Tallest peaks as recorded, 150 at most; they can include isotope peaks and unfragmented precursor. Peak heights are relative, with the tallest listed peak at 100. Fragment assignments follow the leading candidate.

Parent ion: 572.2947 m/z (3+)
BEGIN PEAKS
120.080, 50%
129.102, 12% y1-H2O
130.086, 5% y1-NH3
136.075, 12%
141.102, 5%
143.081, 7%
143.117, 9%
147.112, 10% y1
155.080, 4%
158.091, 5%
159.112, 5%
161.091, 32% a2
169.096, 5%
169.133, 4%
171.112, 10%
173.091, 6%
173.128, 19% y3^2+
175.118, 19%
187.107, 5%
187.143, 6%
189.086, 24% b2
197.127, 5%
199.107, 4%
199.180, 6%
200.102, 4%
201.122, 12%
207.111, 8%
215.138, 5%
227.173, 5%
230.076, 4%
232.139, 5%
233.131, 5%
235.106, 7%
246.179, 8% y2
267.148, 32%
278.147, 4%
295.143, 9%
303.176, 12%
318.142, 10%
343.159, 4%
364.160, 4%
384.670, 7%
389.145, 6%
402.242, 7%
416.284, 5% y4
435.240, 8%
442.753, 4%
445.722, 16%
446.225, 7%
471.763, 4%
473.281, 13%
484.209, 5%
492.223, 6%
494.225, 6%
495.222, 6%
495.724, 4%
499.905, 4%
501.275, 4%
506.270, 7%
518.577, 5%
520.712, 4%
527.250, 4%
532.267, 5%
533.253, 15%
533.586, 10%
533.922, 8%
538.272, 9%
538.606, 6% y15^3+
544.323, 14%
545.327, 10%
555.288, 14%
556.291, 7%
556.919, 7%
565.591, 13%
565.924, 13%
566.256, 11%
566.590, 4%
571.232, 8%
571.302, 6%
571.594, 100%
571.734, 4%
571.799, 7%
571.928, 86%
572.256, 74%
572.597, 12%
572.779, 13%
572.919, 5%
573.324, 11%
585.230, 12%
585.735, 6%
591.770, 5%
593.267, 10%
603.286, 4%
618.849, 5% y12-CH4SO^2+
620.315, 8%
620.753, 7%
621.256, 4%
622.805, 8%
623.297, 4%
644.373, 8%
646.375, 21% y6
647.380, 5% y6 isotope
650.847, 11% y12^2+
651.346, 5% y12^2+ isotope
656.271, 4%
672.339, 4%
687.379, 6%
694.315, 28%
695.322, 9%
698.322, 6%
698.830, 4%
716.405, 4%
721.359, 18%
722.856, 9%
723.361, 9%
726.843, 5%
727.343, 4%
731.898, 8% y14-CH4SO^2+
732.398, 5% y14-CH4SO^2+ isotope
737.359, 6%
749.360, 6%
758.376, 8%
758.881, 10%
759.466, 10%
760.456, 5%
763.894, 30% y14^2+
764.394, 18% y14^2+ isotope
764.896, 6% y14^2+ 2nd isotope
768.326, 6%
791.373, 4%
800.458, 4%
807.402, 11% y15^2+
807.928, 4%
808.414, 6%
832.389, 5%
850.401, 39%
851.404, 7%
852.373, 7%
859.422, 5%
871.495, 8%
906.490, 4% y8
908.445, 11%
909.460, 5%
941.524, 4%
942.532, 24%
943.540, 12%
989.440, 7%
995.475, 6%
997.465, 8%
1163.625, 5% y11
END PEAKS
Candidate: TSPEHASVM[Oxidation]ITEAVVK, confident, 99%
Molecular formula: C73H123N19O26S
Share of listed intensity explained: 16%
Cleavages seen: 10 of 15
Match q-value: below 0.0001
Order taken from the database: P3-E4, A6-V8, M9-I10, T11-E12
Likely interfering peptide: FFETNAPYR, 2+, precursor 572.77. Ions: 175.118 (y1), 295.143 (b2), 506.270 (y4), 620.315 (y5), 721.359 (y6), 850.401 (y7), 997.465 (y8)

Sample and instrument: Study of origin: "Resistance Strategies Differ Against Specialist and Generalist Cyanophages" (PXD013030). Conditions of this sample: organism: Synechococcus; treatment: cyanophage infection. Digestion of the proteins employed trypsin. Instrument: Q Exactive, HCD.